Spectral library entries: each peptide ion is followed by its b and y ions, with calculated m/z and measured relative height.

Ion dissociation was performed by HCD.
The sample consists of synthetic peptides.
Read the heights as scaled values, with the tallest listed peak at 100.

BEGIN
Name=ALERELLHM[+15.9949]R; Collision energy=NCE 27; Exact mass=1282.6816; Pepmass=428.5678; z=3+
#m/e  rel. int. [%]  annotation
175.119  14  y1
185.128  20  b2
230.110  34  y3++
286.652  10  y4++
300.161  9  b5++
322.154  19  y2
356.703  8  b6++
413.245  1  b7++
459.213  65  y3
470.272  3  b4
481.775  12  b8++
485.766  13  y7++
550.287  100  y8++
555.292  3  b9++
572.297  16  y4
599.315  41  b5
606.830  51  y9++
712.399  73  b6
825.483  42  b7
END

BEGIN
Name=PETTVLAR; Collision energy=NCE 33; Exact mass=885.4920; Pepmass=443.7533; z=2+
#m/e  rel. int. [%]  annotation
175.119  35  y1
227.103  34  b2
246.156  5  y2
328.150  7  b3
359.240  15  y3
429.198  2  b4
458.309  14  y4
559.356  26  y5
660.404  100  y6
789.446  70  y7
END

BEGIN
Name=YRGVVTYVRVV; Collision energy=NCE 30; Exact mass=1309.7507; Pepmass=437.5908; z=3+
#m/e  rel. int. [%]  annotation
118.086  7  y1
217.155  2  y2
236.666  2  y4++
238.634  1  b4++
318.197  6  y5++
320.172  4  b2
338.692  10  b6++
368.721  1  y6++
373.256  30  y3
377.193  8  b3
420.224  1  b7++
469.758  6  b8++
472.324  100  y4
476.262  70  b4
547.809  5  b9++
575.330  50  b5
635.388  89  y5
676.378  21  b6
736.435  51  y6
835.504  2  y7
839.441  4  b7
938.509  3  b8
END